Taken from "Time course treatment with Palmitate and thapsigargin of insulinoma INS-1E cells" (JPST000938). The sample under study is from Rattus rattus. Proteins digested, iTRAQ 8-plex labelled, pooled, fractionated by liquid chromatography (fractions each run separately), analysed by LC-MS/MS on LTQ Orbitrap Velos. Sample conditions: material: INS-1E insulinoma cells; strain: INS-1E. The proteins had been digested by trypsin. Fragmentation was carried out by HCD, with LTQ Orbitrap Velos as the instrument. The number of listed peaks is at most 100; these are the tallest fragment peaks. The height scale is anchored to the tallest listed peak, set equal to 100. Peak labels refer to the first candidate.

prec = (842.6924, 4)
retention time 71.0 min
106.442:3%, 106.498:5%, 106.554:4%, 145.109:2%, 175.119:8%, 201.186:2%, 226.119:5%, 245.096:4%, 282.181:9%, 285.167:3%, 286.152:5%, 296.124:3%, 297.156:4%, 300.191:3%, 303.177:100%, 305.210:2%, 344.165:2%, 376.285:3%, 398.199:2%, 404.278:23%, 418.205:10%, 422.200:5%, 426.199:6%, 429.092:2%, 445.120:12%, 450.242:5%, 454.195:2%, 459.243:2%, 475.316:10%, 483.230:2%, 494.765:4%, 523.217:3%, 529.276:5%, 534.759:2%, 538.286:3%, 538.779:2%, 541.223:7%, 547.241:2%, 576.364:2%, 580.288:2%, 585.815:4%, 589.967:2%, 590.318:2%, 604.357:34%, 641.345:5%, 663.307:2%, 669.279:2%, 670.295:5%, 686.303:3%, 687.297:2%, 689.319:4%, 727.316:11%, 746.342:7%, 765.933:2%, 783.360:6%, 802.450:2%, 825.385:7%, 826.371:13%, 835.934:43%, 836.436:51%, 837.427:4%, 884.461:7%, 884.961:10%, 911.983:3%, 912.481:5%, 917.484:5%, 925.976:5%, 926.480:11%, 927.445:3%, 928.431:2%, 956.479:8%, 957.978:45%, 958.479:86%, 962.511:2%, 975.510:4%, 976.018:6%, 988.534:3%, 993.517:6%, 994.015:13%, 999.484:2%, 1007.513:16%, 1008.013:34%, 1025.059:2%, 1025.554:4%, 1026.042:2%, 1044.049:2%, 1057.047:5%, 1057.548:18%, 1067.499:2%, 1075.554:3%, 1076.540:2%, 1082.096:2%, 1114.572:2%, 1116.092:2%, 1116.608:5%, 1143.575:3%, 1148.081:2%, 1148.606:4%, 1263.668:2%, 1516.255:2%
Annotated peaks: 175.12 y1 | 303.18 y2 | 418.21 y3 | 547.24 y4 | 689.32 y6 | 746.34 y7 | 422.20 y8(2+) | 956.48 y9 | 404.28 b1 | 475.32 b2 | 604.36 b3 | 917.48 b6 | 1075.55 b8 | 835.93 b14(2+) | 884.46 b15(2+) | 957.98 b16(2+) | 1007.51 b17(2+) | 1057.05 b18(2+) | 285.17 y2-H2O | 286.15 y2-NH3 | 825.39 y8-H2O | 826.37 y8-NH3 | 1057.55 b8-H2O | 376.29 a1 | 576.36 a3 | 226.12 PGA internal | 245.10 PM(+15.99) internal | 282.18 VLS-H2O internal | 297.16 PGAA internal | 300.19 VLS internal | 344.17 PM(+15.99)V internal | 426.20 PGAAE internal | 541.22 PGAAED internal | 670.30 PRGDPM(+15.99) internal | 305.21 tag ion | 836.44 b14(2+) isotope | 884.96 b15(2+) isotope | 958.48 b16(2+) isotope | 1008.01 b17(2+) isotope | 1076.54 b8 isotope
Best match: (+304.21)-VAEPSEASLGPRGDPM(+15.99)VVLSVIPGAAEDQR
Estimated probability: 99%
Modified residues: an iTRAQ 8-plex tag on the N-terminus and oxidation on M16
Formula: C137[13C]7H239N40[15N]O49S
Precursor mass error: +0.3 ppm
Matched intensity: 74%
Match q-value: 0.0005
Observed mass: 3366.740 Da
Stretches of unproven order: P4-E6, A7-S8, L9-D14, L19-V21